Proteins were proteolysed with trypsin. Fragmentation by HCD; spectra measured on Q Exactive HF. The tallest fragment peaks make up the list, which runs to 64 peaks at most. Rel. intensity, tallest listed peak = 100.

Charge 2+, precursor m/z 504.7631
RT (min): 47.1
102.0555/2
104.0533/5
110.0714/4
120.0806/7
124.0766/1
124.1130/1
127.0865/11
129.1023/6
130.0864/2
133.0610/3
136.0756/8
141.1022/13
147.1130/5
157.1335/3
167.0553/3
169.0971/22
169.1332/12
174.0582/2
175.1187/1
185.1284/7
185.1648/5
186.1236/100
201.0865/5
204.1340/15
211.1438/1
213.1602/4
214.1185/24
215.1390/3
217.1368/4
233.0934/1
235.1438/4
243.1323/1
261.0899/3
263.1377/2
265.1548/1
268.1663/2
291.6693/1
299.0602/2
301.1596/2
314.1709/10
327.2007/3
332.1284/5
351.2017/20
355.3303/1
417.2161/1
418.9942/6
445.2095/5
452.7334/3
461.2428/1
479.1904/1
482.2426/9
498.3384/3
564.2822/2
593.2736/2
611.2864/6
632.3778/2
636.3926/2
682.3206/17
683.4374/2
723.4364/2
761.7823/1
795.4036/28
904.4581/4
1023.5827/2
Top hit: NVLAEMFGK
Probability: 0.99
Modified residues: none
Molecular formula: C45H73N11O13S
Bond coverage: 7 of 8
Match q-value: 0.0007
Precursor neutral mass: 1007.512 Da
Peak assignments: y1 147.1130, y2 204.1340, y3 351.2017, y4 482.2426, y5 611.2864, y6 682.3206, y7 795.4036, b2 214.1185, b3 327.2007, y1-H2O 129.1023, y1-NH3 130.0864, y5-H2O 593.2736, a2 186.1236, LA-CO internal 157.1335, LA internal 185.1284, VL-CO internal 185.1648, AE internal 201.0865, VL internal 213.1602, EM-CO internal 233.0934, EM internal 261.0899, LAE internal 314.1709, AEM internal 332.1284, LAEM internal 445.2095, immonium E 102.0555, immonium M 104.0533, immonium F 120.0806